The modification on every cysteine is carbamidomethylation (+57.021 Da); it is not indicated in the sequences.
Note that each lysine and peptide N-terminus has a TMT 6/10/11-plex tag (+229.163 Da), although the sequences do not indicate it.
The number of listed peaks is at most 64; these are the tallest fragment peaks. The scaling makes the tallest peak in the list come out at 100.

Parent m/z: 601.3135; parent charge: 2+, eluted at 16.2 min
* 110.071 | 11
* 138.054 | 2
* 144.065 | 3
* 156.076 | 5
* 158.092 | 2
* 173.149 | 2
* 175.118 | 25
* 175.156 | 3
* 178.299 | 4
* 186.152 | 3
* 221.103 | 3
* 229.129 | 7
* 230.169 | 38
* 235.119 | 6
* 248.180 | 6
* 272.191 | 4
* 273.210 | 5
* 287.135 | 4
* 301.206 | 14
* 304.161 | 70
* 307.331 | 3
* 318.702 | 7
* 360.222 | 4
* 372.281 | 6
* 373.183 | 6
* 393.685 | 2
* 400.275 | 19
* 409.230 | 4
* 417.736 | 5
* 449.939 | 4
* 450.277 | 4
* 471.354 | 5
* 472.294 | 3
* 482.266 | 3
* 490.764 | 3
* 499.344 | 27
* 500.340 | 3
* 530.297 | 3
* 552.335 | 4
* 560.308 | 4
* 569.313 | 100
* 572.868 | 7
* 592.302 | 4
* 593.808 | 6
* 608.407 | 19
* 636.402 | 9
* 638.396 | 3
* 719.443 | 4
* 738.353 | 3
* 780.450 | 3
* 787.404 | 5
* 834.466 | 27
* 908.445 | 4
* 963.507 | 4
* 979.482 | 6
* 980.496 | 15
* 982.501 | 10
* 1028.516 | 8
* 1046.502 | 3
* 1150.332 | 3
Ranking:
1) AVVHM(ox)DER | 99%
Molecular formula: C47[13C]4H85N14[15N]O16S | Precursor error: +0.0 ppm | Backbone bonds with an ion: 6 of 7 | Neutral mass: 1200.612 Da
Assigned peaks: 175.118 y1, 304.161 y2, 301.206 b1, 400.275 b2, 499.344 b3, 636.402 b4, 318.702 b4^2+, 158.092 y1-NH3, 287.135 y2-NH3, 738.353 y6-CH4SO, 719.443 b5-CH4SO, 834.466 b6-CH4SO, 963.507 b7-CH4SO, 273.210 a1, 372.281 a2, 471.354 a3, 608.407 a4, 569.313 parent-CH4SO^2+, 592.302 parent-H2O^2+, 110.071 immonium H, 230.169 tag ion

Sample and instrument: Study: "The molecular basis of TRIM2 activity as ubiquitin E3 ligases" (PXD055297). Species in the dataset: Homo sapiens and Mus musculus. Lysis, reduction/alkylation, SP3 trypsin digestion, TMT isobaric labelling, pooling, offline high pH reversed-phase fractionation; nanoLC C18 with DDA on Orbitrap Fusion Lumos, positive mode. Experimental condition: method: TMT isobaric labelling, high pH reversed-phase fractionation, nanoLC-MS/MS DDA; fraction: fraction 7. Protein cleavage by trypsin. Fragmentation = HCD.